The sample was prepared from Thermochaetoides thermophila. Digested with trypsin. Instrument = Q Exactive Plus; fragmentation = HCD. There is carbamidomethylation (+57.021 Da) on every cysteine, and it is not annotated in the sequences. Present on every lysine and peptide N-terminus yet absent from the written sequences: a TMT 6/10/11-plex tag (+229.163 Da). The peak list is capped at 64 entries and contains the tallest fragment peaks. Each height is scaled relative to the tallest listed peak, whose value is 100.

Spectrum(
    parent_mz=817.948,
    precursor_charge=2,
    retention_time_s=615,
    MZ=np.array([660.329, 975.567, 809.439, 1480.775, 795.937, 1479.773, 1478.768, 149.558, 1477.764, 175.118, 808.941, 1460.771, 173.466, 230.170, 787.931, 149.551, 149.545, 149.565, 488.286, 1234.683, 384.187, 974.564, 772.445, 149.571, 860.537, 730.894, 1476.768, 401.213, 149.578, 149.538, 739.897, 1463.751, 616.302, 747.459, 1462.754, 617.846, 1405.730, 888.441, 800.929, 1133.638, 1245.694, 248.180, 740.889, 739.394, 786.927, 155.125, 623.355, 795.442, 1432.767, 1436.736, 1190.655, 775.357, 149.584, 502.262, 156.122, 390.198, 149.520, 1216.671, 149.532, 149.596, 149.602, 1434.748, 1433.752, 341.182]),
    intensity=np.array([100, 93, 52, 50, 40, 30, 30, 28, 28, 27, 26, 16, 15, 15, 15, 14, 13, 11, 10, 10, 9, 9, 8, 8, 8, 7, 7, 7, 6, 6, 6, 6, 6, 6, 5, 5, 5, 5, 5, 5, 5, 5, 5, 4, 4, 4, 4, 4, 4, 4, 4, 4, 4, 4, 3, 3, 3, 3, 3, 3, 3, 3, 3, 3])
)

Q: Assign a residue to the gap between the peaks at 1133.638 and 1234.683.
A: Peak-to-peak difference 101.045; matches threonine (T), residue mass 101.048.

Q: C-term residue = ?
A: Arginine, written R.

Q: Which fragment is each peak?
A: 175.118 (y1), 401.213 (y3), 502.262 (y4), 660.329 (y6), 775.357 (y7), 888.441 (y8), 1245.694 (y9), 623.355 (y9^2), 390.198 (b1), 747.459 (b2), 860.537 (b3), 975.567 (b4), 1133.638 (b6), 1234.683 (b7), 617.846 (b7^2), 1460.771 (b9), 730.894 (b9^2), 384.187 (y3-NH3), 1216.671 (b7-H2O), 808.941 (prec-H2O^2), 809.439 (prec-NH3^2), 230.170 (whole tag)

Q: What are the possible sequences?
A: CKLDGTTPER
Chance of being right: 99%

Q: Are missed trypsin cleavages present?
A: The missed-cleavage count is 1, with no cut after K2.

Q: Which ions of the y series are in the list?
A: y1, y3, y4, y6, y7, y8 and y9.

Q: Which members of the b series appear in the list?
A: b1, b2, b3, b4, b6, b7 and b9.

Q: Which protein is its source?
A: methionine--tRNA ligase (CTHT_0026690, G0S6M0, Chaetomium thermophilum), residues 202 to 211.